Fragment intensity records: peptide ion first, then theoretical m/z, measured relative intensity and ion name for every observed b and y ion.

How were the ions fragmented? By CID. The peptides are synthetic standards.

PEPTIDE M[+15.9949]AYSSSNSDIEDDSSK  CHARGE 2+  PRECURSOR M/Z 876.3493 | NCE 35
321.177 (0.07) (y3)
382.143 (0.36) (b3)
436.204 (0.13) (y4)
469.175 (0.11) (b4)
498.212 (0.01) (y9++)
551.231 (0.27) (y5)
555.233 (0.01) (y10++)
556.207 (0.04) (b5)
642.265 (0.02) (y12++)
643.239 (0.03) (b6)
680.273 (0.56) (y6)
685.781 (0.03) (y13++)
757.282 (0.08) (b7)
767.313 (0.34) (y14++)
793.357 (0.20) (y7)
802.832 (0.01) (y15++)
844.314 (0.54) (b8)
908.384 (0.24) (y8)
959.341 (0.13) (b9)
995.416 (0.36) (y9)
1072.425 (0.17) (b10)
1109.459 (0.32) (y10)
1196.491 (0.53) (y11)
1201.468 (0.12) (b11)
1283.523 (0.59) (y12)
1316.495 (0.10) (b12)
1370.555 (1.00) (y13)
1431.522 (0.09) (b13)
1518.554 (0.03) (b14)
1533.619 (0.28) (y14)
1604.656 (0.01) (y15)
1605.586 (0.02) (b15)

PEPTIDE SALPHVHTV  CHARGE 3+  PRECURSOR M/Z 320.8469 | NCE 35
110.071 (0.01) (H immonium)
118.086 (0.01) (y1)
159.076 (0.20) (b2)
178.600 (0.01) (y3++)
219.134 (0.03) (y2)
228.134 (0.01) (y4++)
253.640 (0.03) (b5++)
272.160 (0.03) (b3)
296.664 (0.21) (y5++)
303.174 (0.01) (b6++)
345.190 (0.14) (y6++)
356.193 (0.01) (y3)
369.213 (0.01) (b4)
371.703 (0.05) (b7++)
401.732 (1.00) (y7++)
422.227 (0.07) (b8++)
437.251 (0.42) (y8++)
455.261 (0.02) (y4)
506.272 (0.01) (b5)
592.320 (0.01) (y5)
605.341 (0.01) (b6)
689.373 (0.01) (y6)

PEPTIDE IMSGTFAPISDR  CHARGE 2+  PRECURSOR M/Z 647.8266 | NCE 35
245.132 (0.20) (b2)
290.146 (0.07) (y2)
332.164 (0.06) (b3)
377.178 (0.12) (y3)
389.185 (0.05) (b4)
403.214 (0.01) (y7++)
482.248 (0.05) (y9++)
490.233 (0.12) (b5)
490.262 (0.12) (y4)
525.764 (0.18) (y10++)
587.315 (0.88) (y5)
591.285 (0.18) (y11++)
637.301 (0.20) (b6)
658.352 (0.66) (y6)
708.339 (0.21) (b7)
805.391 (0.49) (b8)
805.420 (0.49) (y7)
906.468 (0.18) (y8)
918.475 (0.04) (b9)
963.489 (0.17) (y9)
1005.507 (0.01) (b10)
1050.521 (1.00) (y10)
1120.534 (0.04) (b11)
1181.562 (0.03) (y11)

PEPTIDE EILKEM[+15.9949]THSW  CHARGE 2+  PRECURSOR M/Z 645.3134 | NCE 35
205.097 (0.03) (y1)
243.134 (0.08) (b2)
292.129 (0.15) (y2)
307.181 (0.01) (b5++)
339.139 (0.01) (y5++)
356.218 (0.03) (b3)
380.699 (0.01) (b6++)
429.188 (0.05) (y3)
431.223 (0.01) (b7++)
467.708 (0.11) (y7++)
484.313 (0.04) (b4)
499.752 (0.14) (b8++)
524.250 (0.28) (y8++)
530.236 (0.12) (y4)
543.268 (0.60) (b9++)
580.792 (0.08) (y9++)
613.356 (1.00) (b5)
677.271 (0.07) (y5)
760.391 (0.03) (b6)
806.314 (0.21) (y6)
861.439 (0.04) (b7)
934.409 (0.18) (y7)
998.498 (0.11) (b8)
1047.493 (0.12) (y8)
1085.530 (0.01) (b9)
1160.577 (0.01) (y9)

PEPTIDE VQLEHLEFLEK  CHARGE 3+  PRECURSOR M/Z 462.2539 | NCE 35
138.581 (0.01) (y2++)
228.134 (0.38) (b2)
268.658 (0.01) (y4++)
276.155 (0.02) (y2)
304.164 (0.01) (b5++)
341.218 (0.04) (b3)
389.721 (0.07) (y6++)
470.261 (0.01) (b4)
498.761 (0.01) (b8++)
536.308 (0.11) (y4)
555.303 (0.01) (b9++)
579.314 (1.00) (y9++)
607.320 (0.06) (b5)
619.824 (0.01) (b10++)
643.343 (0.51) (y10++)
665.350 (0.14) (y5)
720.404 (0.01) (b6)
778.435 (0.12) (y6)
849.446 (0.01) (b7)
915.493 (0.04) (y7)
996.515 (0.01) (b8)
1044.536 (0.01) (y8)
1109.599 (0.01) (b9)
1157.620 (0.01) (y9)

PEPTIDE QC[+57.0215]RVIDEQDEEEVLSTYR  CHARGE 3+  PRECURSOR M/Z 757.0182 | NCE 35
272.637 (0.03) (b4++)
289.096 (0.01) (b2)
320.177 (0.02) (y5++)
329.179 (0.01) (b5++)
338.182 (0.13) (y2)
369.711 (0.01) (y6++)
386.692 (0.02) (b6++)
434.232 (0.07) (y7++)
439.230 (0.22) (y3)
445.198 (0.02) (b3)
451.213 (0.03) (b7++)
515.243 (0.06) (b8++)
526.262 (1.00) (y4)
544.266 (0.06) (b4)
563.275 (0.08) (y9++)
620.788 (0.01) (y10++)
637.278 (0.13) (b10++)
639.346 (0.78) (y5)
657.350 (0.17) (b5)
684.818 (0.07) (y11++)
701.799 (0.24) (b11++)
738.414 (0.25) (y6)
749.339 (0.66) (y12++)
766.320 (0.07) (b12++)
772.377 (0.03) (b6)
806.852 (0.23) (y13++)
815.854 (0.41) (b13++)
863.394 (0.18) (y14++)
867.457 (0.19) (y7)
872.396 (0.77) (b14++)
901.420 (0.09) (b7)
915.912 (0.19) (b15++)
966.436 (0.08) (b16++)
990.979 (0.07) (y16++)
996.500 (0.19) (y8)
1029.478 (0.07) (b8)
1125.542 (0.08) (y9)
1144.505 (0.04) (b9)
1240.569 (0.07) (y10)
1273.548 (0.04) (b10)
1368.628 (0.06) (y11)
1402.590 (0.01) (b11)
1612.697 (0.01) (y13)

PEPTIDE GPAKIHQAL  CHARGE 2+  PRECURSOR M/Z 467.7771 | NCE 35
132.102 (0.01) (y1)
155.081 (0.06) (b2)
203.139 (0.04) (y2)
226.119 (0.08) (b3)
234.152 (0.01) (b5++)
291.174 (0.01) (y5++)
302.682 (0.02) (b6++)
331.198 (0.08) (y3)
354.214 (0.06) (b4)
355.221 (0.02) (y6++)
366.711 (0.52) (b7++)
390.740 (0.02) (y7++)
402.230 (1.00) (b8++)
439.266 (0.07) (y8++)
467.298 (0.01) (b5)
468.257 (0.01) (y4)
581.341 (0.08) (y5)
604.357 (0.26) (b6)
709.436 (0.06) (y6)
732.415 (0.08) (b7)
780.473 (0.07) (y7)
803.452 (0.01) (b8)